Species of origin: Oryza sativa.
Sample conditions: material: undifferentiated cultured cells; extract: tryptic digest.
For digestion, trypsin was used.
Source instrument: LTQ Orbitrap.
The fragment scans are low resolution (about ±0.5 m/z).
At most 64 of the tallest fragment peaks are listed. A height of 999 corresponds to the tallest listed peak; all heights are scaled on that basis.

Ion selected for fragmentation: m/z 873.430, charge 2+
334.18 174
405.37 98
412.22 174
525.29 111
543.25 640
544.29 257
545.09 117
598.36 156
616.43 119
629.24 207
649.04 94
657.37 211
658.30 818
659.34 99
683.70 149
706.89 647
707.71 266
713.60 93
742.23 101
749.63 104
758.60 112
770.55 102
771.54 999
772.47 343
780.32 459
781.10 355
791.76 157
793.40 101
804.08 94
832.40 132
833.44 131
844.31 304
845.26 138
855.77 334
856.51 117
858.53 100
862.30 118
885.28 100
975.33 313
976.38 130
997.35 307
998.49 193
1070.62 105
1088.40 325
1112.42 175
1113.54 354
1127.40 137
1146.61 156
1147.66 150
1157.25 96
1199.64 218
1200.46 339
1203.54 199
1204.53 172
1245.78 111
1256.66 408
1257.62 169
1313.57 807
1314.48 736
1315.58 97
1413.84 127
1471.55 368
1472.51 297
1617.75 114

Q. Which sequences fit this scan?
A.
1) GEFVGGSDIILDMHQK, probability 0.99

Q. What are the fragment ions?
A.
m/z 334.18: b3
m/z 412.22: y3
m/z 525.29: y4-H2O
m/z 543.25: y4
m/z 544.29: y4 M+1
m/z 616.43: b7-H2O
m/z 657.37: y12^2+
m/z 658.30: y5
m/z 659.34: y5 M+1
m/z 706.89: y13^2+
m/z 771.54: y6 or y14-H2O^2+
m/z 780.32: y14^2+
m/z 844.31: b9-H2O
m/z 845.26: b9-H2O M+1
m/z 862.30: b9
m/z 975.33: b10
m/z 976.38: b10 M+1
m/z 997.35: y8
m/z 998.49: y8 M+1
m/z 1070.62: b11-H2O
m/z 1088.40: b11
m/z 1112.42: y9
m/z 1199.64: y10
m/z 1203.54: b12
m/z 1204.53: b12 M+1
m/z 1256.66: y11
m/z 1257.62: y11 M+1
m/z 1313.57: y12
m/z 1314.48: y12 M+1
m/z 1471.55: b14
m/z 1472.51: b14 M+1

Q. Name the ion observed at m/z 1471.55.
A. m/z 1471.55 is b14: the first 14 residues (GEFVGGSDIILDMH), charge 1+.

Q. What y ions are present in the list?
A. y3, y4, y5, y8, y9, y10, y11, y12, y13 and y14.

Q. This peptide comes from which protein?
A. Monothiol glutaredoxin-S1, mitochondrial (GRXS1, Q0JQ97), residues 150 to 165; the same sequence is also encoded elsewhere (other genes: 5).